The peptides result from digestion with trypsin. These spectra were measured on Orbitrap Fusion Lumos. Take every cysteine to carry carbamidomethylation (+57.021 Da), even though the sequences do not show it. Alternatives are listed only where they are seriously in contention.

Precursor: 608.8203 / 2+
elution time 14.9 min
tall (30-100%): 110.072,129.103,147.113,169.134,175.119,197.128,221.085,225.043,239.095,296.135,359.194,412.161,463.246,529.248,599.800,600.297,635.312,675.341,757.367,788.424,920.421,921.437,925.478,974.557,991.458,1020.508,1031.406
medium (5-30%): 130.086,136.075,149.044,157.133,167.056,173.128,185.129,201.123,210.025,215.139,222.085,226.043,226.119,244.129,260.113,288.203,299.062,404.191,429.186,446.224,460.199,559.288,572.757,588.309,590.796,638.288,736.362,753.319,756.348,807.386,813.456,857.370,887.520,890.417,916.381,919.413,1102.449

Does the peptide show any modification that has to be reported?
No, nothing to report.

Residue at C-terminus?
Arginine, R.

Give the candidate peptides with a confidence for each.
VPVNATPEYAR
ID confidence: 0.99
Next best: none

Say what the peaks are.
136.075 imm Y; 169.134 a(2); 175.119 y(1); 197.128 b(2); 559.288 y(10)++; 600.297 precursor-NH3++; 635.312 y(5); 736.362 y(6); 807.386 y(7); 921.437 y(8); 1020.508 y(9)
Probable second peptide in the scan: ASHYFYSPDK, 2+, precursor 607.78. Ions: 147.113 y(1); 296.135 b(3); 359.194 y(3); 446.224 y(4); 919.413 y(7)